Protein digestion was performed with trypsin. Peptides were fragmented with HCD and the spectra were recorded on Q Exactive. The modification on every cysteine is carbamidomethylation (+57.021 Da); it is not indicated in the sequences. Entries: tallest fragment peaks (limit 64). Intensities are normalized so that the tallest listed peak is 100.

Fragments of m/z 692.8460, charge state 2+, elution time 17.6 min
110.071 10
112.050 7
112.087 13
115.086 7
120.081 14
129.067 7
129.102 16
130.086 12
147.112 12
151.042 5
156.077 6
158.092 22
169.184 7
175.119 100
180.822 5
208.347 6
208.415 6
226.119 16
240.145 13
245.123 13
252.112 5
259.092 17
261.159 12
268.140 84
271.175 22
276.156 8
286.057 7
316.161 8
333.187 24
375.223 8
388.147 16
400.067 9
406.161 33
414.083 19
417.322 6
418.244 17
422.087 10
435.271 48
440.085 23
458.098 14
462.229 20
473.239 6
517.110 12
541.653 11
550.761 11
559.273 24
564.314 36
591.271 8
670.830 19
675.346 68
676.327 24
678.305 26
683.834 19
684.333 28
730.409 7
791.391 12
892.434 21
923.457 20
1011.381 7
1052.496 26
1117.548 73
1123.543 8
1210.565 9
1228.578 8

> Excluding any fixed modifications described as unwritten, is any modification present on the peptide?
The answer is yes: cyclisation to pyroglutamate on the N-terminus.

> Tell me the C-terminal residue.
The residue is arginine (R).

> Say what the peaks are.
112.087 is R-NH3 immonium | 158.092 is y1-NH3 | 175.119 is y1 | 226.119 is int. PQ | 240.145 is a2 | 245.123 is y2-NH3 | 259.092 is int. EE | 268.140 is b2 | 316.161 is y3-NH3 | 333.187 is y3 | 462.229 is y4 | 550.761 is y10-NH3++ | 559.273 is y10++ | 591.271 is y5 | 678.305 is y6 | 683.834 is p-H2O++ | 684.333 is p-NH3++ | 791.391 is y7 | 892.434 is y8 | 923.457 is b8 | 1052.496 is b9 | 1117.548 is y10 | 1123.543 is b10 | 1210.565 is b11

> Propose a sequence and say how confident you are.
[Gln->pyro-Glu]-QRPQTLSEEASR
Conf.: very strong

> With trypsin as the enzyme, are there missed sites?
Missed sites: 0.

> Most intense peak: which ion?
m/z 175.119: y1, the last residue (R), charge 1+.

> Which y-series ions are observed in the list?
y1, y3, y4, y5, y6, y7, y8 and y10.

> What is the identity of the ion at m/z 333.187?
The signal at m/z 333.187 corresponds to y3, namely the last 3 residues (ASR), charge 1+.